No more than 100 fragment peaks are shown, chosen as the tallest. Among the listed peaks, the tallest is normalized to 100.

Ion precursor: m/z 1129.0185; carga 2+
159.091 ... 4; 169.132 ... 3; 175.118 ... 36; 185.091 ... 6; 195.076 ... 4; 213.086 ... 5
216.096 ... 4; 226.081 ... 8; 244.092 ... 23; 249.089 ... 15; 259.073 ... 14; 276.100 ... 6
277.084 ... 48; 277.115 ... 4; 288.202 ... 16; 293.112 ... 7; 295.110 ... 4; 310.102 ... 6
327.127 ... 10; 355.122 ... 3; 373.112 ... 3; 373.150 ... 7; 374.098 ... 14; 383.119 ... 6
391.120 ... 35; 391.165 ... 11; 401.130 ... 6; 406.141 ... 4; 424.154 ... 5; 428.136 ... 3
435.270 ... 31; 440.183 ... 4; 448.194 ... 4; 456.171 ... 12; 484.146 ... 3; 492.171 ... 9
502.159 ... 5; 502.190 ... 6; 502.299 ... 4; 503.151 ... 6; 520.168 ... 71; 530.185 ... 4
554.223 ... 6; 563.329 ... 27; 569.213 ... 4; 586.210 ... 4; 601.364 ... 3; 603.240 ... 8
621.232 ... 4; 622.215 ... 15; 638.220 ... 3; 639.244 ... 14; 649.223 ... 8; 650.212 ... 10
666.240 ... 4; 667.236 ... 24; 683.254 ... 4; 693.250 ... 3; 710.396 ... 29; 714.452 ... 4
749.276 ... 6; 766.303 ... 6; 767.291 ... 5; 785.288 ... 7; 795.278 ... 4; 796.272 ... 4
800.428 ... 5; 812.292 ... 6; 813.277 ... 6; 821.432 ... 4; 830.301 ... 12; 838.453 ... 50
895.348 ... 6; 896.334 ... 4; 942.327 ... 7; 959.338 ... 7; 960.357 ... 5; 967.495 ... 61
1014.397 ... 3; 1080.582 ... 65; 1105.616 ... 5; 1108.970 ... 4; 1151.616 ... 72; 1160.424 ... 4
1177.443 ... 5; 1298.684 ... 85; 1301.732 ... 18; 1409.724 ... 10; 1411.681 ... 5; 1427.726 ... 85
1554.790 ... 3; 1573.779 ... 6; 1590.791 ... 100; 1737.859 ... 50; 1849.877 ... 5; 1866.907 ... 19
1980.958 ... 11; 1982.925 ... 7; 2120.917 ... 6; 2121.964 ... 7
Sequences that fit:
1. M[+15.9949]ENEFYEFALEQFQFIR, 0.99
PTMs: oxidation on M1; Elemental formula: C105H145N23O31S; Cleavages seen: 15 of 16; From protein: Heparan sulfate 2-O-sulfotransferase 1 (HS2ST1, Q7LGA3); Protein positions: 312-328; Taxon: Homo sapiens; Precursor neutral mass: 2256.022 Da; Order not fixed by the main ion series: M1-E2
Ions assigned: 175.12 = y1, 213.09 = b2-CH4SO, 216.10 = int(EN-CO), 226.08 = int(EN-H2O), 244.09 = int(EN), 249.09 = a2, 259.07 = b2-H2O, 277.08 = b2, 277.12 = int(EF), 288.20 = y2, 293.11 = int(YE), 327.13 = b3-CH4SO, 373.11 = b3-H2O, 373.15 = int(NEF-H2O), 374.10 = b3-NH3, 391.17 = int(NEF), 435.27 = y3, 440.18 = int(EFY), 456.17 = b4-CH4SO, 492.17 = a4, 502.16 = b4-H2O, 520.17 = b4, 554.22 = int(NEFY), 563.33 = y4, 603.24 = b5-CH4SO, 639.24 = a5, 649.22 = b5-H2O, 650.21 = b5-NH3, 667.24 = b5, 710.40 = y5, 766.30 = b6-CH4SO, 812.29 = b6-H2O, 813.28 = b6-NH3, 821.43 = y6-NH3, 830.30 = b6, 838.45 = y6, 895.35 = b7-CH4SO, 959.34 = b7, 960.36 = b7 M+1, 967.50 = y7, 1080.58 = y8, 1151.62 = y9, 1160.42 = b9-NH3, 1177.44 = b9, 1298.68 = y10, 1409.72 = y11-H2O, 1427.73 = y11, 1590.79 = y12, 1737.86 = y13, 1849.88 = y14-NH3, 1866.91 = y14, 1980.96 = y15

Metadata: Sample origin: Homo sapiens. For these measurements the instrument was Q Exactive.